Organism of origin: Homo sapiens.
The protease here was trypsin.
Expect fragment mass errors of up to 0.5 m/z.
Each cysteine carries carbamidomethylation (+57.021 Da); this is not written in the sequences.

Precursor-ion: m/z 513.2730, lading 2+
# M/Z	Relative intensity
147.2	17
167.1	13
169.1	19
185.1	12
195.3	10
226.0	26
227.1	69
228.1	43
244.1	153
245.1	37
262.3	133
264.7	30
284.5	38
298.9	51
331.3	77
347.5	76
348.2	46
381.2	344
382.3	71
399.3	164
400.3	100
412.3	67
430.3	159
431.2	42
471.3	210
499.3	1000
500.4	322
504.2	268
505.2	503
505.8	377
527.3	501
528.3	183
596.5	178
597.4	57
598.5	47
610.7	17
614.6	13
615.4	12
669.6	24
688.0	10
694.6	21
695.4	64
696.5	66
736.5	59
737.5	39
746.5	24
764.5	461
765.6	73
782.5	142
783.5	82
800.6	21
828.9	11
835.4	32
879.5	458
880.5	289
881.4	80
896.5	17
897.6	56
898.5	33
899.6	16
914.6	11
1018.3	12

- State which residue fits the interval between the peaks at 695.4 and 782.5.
  A difference of 87.1 is observed; it matches serine (S), residue mass 87.0.

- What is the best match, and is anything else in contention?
  SRSPAPPADK
How sure: 99%
Also possible: none

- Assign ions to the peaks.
  147.2 is y1, 227.1 is b2-17, 244.1 is b2, 262.3 is y2, 331.3 is b3, 348.2 is y7^2, 412.3 is y4-18, 430.3 is y4, 431.2 is y4 13C, 471.3 is a5, 499.3 is b5, 500.4 is b5 13C, 504.2 is prec-18^2, 505.2 is prec-17^2, 527.3 is y5, 528.3 is y5 13C, 596.5 is b6, 597.4 is b6 13C, 695.4 is y7, 736.5 is a8, 746.5 is b8-18, 764.5 is b8, 765.6 is b8 13C, 782.5 is y8, 783.5 is y8 13C, 879.5 is b9, 880.5 is b9 13C

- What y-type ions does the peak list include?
  y1, y2, y4, y5, y7 and y8.

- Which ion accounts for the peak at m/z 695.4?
  The peak at m/z 695.4 is y7: the last 7 residues (PAPPADK), charge 1+.

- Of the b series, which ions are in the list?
  b2, b3, b5, b6, b8 and b9.

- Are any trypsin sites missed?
  After R2; 1 in total.